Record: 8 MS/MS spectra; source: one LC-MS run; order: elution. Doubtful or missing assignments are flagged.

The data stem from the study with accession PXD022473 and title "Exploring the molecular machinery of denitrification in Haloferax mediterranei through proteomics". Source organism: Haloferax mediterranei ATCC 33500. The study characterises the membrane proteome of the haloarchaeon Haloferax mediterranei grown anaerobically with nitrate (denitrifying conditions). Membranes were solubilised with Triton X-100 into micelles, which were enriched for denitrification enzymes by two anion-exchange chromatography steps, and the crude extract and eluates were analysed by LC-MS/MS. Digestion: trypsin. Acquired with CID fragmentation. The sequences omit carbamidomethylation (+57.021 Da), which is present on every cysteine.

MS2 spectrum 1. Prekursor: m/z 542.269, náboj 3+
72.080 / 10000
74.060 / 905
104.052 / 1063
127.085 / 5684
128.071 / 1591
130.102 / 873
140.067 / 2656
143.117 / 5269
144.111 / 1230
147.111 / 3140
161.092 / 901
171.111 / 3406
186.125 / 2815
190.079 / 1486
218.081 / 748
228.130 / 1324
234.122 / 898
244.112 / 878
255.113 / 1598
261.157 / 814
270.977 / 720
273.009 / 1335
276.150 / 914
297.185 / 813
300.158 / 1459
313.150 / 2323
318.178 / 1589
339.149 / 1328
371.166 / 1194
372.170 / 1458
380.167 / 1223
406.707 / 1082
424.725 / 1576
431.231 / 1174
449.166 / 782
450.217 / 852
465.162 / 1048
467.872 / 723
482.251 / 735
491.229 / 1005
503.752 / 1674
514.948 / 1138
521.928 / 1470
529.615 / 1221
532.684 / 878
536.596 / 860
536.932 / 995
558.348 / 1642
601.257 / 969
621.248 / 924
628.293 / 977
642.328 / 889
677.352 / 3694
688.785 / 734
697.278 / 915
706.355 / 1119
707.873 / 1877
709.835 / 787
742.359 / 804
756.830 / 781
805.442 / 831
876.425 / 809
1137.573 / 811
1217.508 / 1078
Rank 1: VAETSMTGK(+43.01)SSELNK (fairly high, 85%); or none of these (very low, 15%)
Matched peaks:
imm(V)	72.080
a(2)	143.117
y(6)	677.352
b(2)	171.111
y(1)	147.111
y(9)++	503.752
y(7)++	424.725
b(3)	300.158
imm(M)	104.052
p-NH3+++ isotope	536.932
b(6)-H2O	601.257
y(1)++	74.060
p-NH3+++	536.596
y(2)	261.157
y(10)	1137.573
internal ETSM	449.166

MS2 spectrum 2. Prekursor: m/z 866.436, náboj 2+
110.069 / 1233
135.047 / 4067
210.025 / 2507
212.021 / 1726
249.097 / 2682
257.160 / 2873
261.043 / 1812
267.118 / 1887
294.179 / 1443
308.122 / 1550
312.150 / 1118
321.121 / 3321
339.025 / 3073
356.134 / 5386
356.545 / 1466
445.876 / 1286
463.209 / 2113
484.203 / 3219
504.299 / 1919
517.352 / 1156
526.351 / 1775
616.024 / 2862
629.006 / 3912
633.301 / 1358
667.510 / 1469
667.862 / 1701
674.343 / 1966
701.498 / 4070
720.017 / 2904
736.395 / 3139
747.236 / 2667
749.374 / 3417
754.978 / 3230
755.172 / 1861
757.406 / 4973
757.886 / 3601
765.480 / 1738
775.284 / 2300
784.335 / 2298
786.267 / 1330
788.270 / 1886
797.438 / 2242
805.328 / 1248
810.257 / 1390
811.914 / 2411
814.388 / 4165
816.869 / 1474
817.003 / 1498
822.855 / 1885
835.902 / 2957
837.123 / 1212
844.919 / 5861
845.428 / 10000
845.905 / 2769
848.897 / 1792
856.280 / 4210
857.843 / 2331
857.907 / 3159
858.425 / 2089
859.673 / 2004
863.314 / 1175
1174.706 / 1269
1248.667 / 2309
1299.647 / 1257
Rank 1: no reliable match

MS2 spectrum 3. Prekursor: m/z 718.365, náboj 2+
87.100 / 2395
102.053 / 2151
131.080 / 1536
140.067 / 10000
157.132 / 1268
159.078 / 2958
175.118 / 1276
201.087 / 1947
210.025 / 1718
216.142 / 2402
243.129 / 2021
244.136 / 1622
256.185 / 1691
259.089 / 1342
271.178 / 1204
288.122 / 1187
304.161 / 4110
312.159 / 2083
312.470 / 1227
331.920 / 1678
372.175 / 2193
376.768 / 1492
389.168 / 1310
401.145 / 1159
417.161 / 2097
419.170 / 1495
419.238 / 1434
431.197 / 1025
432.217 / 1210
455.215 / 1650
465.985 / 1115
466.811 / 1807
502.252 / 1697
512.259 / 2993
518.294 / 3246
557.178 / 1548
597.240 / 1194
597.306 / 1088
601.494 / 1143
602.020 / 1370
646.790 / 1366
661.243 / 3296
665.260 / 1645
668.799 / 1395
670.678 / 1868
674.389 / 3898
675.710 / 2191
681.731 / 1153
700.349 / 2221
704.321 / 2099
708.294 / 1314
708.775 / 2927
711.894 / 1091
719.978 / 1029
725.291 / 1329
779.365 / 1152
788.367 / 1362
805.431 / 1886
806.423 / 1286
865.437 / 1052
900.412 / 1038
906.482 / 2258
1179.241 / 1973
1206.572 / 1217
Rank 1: ELSAETMGVTAK(+43.01)R (fairly high, 85%); or none of these (very low, 15%)
Matched peaks:
y(6)	674.389
y(4)	518.294
y(8)	906.482
a(1)	102.053
b(3)-H2O	312.159
b(2)	243.129
y(7)	805.431
y(1)	175.118
y(11)++	597.306
b(9)-H2O	900.412

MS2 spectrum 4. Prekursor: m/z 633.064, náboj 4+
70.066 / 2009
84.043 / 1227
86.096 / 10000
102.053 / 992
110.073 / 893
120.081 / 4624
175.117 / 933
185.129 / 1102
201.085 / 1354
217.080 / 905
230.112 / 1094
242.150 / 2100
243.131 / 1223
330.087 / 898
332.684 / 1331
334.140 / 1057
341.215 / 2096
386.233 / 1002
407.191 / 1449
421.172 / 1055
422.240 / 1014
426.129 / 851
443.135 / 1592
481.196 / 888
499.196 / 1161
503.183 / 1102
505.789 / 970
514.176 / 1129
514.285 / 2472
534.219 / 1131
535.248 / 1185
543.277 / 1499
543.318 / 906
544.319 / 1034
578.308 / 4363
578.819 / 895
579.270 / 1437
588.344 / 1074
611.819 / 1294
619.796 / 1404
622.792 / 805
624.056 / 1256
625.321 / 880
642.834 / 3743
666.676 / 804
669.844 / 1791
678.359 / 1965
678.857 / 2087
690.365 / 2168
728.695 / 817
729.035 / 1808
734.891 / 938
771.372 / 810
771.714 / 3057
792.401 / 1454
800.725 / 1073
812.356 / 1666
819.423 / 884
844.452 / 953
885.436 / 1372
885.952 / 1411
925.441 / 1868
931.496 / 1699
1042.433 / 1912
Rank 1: ESEDAVKGEDIAEEVNRNPGTIR selected as M+1 (fairly high, 90%)
Matched peaks:
imm(L/I)	86.096
y(10)++	578.308
y(11)++	642.834
y(12)++ isotope	678.857
imm(P)	70.066
y(12)++	678.359
b(10)-H2O	1042.433
y(12)-NH3++	669.844
b(4)-H2O	443.135
y(14)++	792.401
y(16)++	885.436
imm(E-H2O)	84.043
b(5)-H2O	514.176
y(5) isotope	544.319
a(1)	102.053
y(13)++	734.891
y(1)	175.117
y(5)	543.318
b(2)	217.080
y(21)+++	771.372
b(12)++	622.792

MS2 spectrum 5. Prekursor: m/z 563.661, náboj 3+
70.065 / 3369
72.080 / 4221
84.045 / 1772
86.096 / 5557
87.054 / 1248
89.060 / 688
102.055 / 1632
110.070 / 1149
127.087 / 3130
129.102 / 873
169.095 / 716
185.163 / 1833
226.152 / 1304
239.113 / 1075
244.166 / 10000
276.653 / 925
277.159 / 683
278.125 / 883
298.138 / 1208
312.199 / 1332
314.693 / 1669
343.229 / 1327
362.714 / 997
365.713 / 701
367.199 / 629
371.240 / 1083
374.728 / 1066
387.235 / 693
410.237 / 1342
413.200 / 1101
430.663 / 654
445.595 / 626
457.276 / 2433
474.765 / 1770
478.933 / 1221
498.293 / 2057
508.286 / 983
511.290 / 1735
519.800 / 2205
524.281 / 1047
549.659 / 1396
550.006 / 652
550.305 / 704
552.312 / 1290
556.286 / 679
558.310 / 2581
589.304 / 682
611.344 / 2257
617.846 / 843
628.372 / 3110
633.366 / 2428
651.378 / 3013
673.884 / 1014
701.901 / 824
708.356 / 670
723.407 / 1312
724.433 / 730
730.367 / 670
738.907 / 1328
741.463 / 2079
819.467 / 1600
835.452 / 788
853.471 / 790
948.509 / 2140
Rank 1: VITHTVPAELK(+43.01)NVPK (fairly high, 90%)
Matched peaks:
y(2)	244.166
imm(L/I)	86.096
imm(V)	72.080
imm(P)	70.065
y(5)	628.372
b(6)	651.378
y(4)	457.276
b(6)-H2O	633.366
y(5)-NH3	611.344
y(9)++	519.800
b(9)	948.509
y(6)	741.463
a(2)	185.163
imm(E-H2O)	84.045
b(9)++	474.765
y(9)-NH3++	511.290
y(5)++	314.693
imm(E)	102.055
b(8)	819.467
b(8)++	410.237
y(13)++	738.907
y(3)	343.229
b(13)++	723.407
y(2)-H2O	226.152
b(5)	552.312
imm(N)	87.054
internal PAE	298.138
imm(H)	110.070
y(6)++	371.240
internal TH	239.113
b(7)++	374.728
b(12)++	673.884
y(1)-H2O	129.102
y(7)-NH3	853.471
y(6)-NH3	724.433
internal PA	169.095
b(7)-H2O++	365.713

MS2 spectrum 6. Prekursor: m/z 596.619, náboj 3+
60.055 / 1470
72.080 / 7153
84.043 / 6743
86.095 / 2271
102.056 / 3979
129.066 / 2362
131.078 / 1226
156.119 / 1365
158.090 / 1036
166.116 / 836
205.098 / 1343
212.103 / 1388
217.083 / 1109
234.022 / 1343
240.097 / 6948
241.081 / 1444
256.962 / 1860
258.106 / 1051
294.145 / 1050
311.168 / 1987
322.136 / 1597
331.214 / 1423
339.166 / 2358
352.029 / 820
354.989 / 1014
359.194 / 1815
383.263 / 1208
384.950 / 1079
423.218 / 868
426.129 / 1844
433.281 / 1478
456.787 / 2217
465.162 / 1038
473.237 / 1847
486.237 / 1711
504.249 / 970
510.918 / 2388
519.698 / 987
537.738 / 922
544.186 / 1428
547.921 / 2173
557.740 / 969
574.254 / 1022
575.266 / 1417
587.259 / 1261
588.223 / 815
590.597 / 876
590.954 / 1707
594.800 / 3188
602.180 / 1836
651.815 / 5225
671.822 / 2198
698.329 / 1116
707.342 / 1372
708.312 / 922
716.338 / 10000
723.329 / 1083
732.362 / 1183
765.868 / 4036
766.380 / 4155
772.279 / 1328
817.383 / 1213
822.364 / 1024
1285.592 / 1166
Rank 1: EQVEN(+0.98)ELAELEGDRR (low, 45%); or none of these (low, 55%)
Matched peaks:
y(12)++	716.338
imm(V)	72.080
b(2)-H2O	240.097
imm(E-H2O)	84.043
y(11)++	651.815
y(13)++	765.868
a(1)	102.056
y(13)+++	510.918
b(3)-H2O	339.166
imm(L/I)	86.095
y(8)++	473.237
y(4)-NH3	486.237
p-NH3+++	590.954
b(2)-NH3	241.081
y(2)	331.214
y(12)-H2O++	707.342
b(11)	1285.592
b(2)	258.106
y(1)-NH3	158.090
y(2)++	166.116

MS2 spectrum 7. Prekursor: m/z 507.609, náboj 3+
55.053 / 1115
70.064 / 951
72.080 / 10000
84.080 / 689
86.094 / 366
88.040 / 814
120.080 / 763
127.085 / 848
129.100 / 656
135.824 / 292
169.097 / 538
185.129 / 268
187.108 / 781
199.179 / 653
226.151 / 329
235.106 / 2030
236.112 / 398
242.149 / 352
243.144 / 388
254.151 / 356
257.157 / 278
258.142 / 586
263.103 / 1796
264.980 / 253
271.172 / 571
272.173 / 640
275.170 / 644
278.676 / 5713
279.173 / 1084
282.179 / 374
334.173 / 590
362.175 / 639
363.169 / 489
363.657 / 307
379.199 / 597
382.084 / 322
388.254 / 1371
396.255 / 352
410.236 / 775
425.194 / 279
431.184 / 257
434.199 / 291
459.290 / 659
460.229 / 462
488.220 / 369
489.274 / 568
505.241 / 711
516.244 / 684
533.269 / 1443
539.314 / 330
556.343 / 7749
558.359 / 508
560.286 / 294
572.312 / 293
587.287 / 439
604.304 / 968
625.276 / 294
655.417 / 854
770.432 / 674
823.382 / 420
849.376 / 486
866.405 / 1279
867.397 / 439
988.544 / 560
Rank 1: DFVK(+43.01)AFDVPAIQK (fairly high, 90%)
Matched peaks:
imm(V)	72.080
y(5)	556.343
y(5)++	278.676
a(2)	235.106
b(2)	263.103
b(4)	533.269
y(3)	388.254
b(7)	866.405
b(5)	604.304
imm(P)	70.064
y(6)	655.417
a(1)	88.040
internal PAIQ	410.236
imm(F)	120.080
internal K(+43.01)AFD	505.241
imm(K-NH3)	84.080
b(4)-NH3	516.244
y(7)	770.432
y(4)	459.290
y(1)-H2O	129.100
y(2)	275.170
a(3)	334.173
y(2)-NH3	258.142
y(9)	988.544
internal PA	169.097
b(7)-NH3	849.376
b(5)-NH3	587.287
internal K(+43.01)A	243.144
internal PAI	282.179
imm(L/I)	86.094
internal IQ	242.149
y(5)-NH3	539.314
b(7)-NH3++	425.194
internal AI	185.129

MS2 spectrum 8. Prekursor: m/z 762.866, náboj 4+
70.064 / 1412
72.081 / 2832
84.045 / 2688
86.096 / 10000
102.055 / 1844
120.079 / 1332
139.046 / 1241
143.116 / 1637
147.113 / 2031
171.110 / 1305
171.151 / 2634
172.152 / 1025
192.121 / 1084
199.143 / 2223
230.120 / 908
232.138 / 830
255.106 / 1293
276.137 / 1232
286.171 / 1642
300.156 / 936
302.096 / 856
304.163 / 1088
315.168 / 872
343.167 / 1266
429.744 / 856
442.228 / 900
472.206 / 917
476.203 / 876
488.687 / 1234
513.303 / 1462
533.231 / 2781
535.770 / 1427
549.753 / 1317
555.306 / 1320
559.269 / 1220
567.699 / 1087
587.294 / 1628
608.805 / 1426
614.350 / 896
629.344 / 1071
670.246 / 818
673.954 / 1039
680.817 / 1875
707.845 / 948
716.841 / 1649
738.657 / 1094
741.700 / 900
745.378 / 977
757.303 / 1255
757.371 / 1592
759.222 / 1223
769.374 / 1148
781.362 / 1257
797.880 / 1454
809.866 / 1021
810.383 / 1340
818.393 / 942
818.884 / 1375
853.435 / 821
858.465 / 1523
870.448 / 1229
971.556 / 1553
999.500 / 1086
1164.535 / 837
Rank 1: VVSNLEDIEADDLGFAGSVGQK(+43.01)DIGGDER (very low, 30%); or none of these (medium, 70%)
Matched peaks:
imm(L/I)	86.096
imm(V)	72.081
y(5)	533.231
imm(E-H2O)	84.045
a(2)	171.151
b(2)	199.143
y(13)++	680.817
imm(E)	102.055
b(3)	286.171
b(7)	757.371
b(5)	513.303
y(11)++	608.805
imm(F)	120.079
y(15)-NH3++	781.362
b(8)	870.448
y(10)++	559.269
y(2)	304.163
b(9)	999.500
y(16)-NH3++	809.866
y(14)-NH3++	707.845
y(16)++	818.393
internal NLED	472.206
y(4)	476.203
internal SNL	315.168
internal ADD	302.096
b(8)-NH3	853.435